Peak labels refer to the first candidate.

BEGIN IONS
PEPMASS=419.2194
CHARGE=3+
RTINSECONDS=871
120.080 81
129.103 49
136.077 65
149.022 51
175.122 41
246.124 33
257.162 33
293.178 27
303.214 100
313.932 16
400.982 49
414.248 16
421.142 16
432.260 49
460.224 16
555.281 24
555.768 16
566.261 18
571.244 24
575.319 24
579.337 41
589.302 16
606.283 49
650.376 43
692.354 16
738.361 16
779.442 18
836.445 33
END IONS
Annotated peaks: {"y1 +R": 175.122, "y2 +K": 303.214, "y3 +E": 432.260, "y4 +F": 579.337, "y5 +A": 650.376, "y7 +GE": 836.445, "b2 +KQ": 257.162, "b5 +YGE": 606.283, "y3-H2O": 414.248, "y9-H2O 2+": 555.281, "y9-NH3 2+": 555.768, "b2-H2O 2+": 120.080, "b4-NH3": 460.224, "imm. Y": 136.077}
Candidate peptides: {"KQYGEAFEKR": 0.99}
Mods: none
Molecular formula: C56H86N16O17
Monoisotopic mass: 1254.6357 Da
Mass error: +0.5 ppm
Share of listed intensity explained: 62%
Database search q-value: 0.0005
Source protein: Dihydrolipoyllysine-residue succinyltransferase component of 2-oxoglutarate dehydrogenase complex (sucB, P0AFG7)
Residues: 218-227

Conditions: A mycobacterial DNA-binding protein with a long lysine-rich intrinsically disordered region was analysed for post-translational modifications by limited trypsin proteolysis. The native mycobacterial protein was compared with a recombinant version expressed in E. coli, which lacked the lysine methylation. The peptides come from proteins digested with trypsin. Instrument: TripleTOF 5600.